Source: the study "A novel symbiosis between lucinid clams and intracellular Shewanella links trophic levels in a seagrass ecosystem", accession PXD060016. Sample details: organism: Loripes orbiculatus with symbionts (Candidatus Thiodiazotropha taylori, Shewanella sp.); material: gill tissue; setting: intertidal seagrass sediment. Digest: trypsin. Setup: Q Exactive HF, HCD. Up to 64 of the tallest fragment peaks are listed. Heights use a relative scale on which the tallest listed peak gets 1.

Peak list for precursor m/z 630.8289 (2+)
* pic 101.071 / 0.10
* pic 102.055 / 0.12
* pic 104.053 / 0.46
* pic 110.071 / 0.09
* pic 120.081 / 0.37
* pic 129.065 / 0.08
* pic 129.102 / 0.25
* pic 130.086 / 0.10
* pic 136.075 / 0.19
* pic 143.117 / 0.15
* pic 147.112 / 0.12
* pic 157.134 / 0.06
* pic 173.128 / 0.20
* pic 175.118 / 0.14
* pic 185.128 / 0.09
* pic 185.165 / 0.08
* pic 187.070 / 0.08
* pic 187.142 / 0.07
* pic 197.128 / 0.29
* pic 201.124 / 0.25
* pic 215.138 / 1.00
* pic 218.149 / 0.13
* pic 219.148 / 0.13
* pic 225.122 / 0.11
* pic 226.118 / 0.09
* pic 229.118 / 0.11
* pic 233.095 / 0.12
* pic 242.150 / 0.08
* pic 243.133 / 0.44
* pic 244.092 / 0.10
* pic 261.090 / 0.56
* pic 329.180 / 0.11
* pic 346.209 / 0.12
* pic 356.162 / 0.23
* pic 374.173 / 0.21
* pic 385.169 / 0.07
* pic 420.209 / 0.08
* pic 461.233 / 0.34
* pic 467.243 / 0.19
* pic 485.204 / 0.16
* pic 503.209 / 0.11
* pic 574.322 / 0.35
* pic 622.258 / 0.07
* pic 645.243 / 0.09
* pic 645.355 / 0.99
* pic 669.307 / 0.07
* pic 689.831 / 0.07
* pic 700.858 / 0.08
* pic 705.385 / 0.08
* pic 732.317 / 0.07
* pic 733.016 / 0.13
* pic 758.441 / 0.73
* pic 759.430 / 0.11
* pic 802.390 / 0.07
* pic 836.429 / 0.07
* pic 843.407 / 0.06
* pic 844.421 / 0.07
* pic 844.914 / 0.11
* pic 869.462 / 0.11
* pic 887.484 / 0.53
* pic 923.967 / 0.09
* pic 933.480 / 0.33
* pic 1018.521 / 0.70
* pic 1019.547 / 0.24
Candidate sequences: {"EIMEIALDQAK": 0.99}
Modifications: none
Backbone bonds with an ion: 9 of 10
Measured neutral mass: 1259.643 Da
Explained peaks:
| m/z | ion |
|---|---|
| 101.07 | imm Q |
| 102.06 | a1 |
| 104.05 | imm M |
| 129.10 | y1-H2O |
| 130.09 | y1-NH3 |
| 147.11 | y1 |
| 157.13 | int(IA-CO) |
| 185.13 | int(IA) |
| 201.12 | y2-NH3 |
| 215.14 | a2 |
| 218.15 | y2 |
| 225.12 | b2-H2O |
| 229.12 | int(LD) |
| 233.10 | int(ME-CO) |
| 243.13 | b2 |
| 244.09 | int(DQ) |
| 261.09 | int(ME) |
| 329.18 | y3-NH3 |
| 346.21 | y3 |
| 356.16 | b3-H2O |
| 374.17 | b3 |
| 461.23 | y4 |
| 485.20 | b4-H2O |
| 503.21 | b4 |
| 574.32 | y5 |
| 645.36 | y6 |
| 758.44 | y7 |
| 869.46 | y8-H2O |
| 887.48 | y8 |
| 1018.52 | y9 |